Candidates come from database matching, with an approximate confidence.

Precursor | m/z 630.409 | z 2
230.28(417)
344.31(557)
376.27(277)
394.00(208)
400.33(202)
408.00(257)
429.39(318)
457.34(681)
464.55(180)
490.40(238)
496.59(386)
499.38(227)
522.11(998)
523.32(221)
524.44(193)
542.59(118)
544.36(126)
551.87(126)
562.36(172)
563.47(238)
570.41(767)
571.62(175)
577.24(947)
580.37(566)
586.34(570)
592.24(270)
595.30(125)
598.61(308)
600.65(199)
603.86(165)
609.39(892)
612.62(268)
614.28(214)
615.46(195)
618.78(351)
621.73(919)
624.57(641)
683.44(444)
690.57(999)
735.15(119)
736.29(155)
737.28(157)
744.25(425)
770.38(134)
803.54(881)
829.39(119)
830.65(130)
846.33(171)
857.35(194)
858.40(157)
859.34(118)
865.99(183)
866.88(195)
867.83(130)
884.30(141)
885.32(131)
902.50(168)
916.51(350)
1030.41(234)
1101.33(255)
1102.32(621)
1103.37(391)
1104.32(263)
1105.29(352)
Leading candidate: [TMT6plex]-NIILSNK[TMT6plex] - favoured, 80%; alternatively [TMT6plex]-NLILNSK[TMT6plex] - outside chance, 15%
Observed mass: 1258.803 Da
Peaks accounted for (first sequence): 690.57 (y4), 577.24 (y3), 621.73 (precursor-H2O²⁺), 803.54 (y5), 570.41 (b3), 457.34 (b2), 344.31 (b1), 683.44 (b4), 916.51 (y6), 429.39 (a2), 376.27 (y1), 490.40 (y2), 770.38 (b5)

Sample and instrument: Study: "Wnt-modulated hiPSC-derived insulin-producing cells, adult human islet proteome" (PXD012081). The biological source of the sample is Homo sapiens. Proteins were cut into peptides with trypsin. Measured on Orbitrap Fusion (CID). Fragment m/z values are accurate only to about 0.5.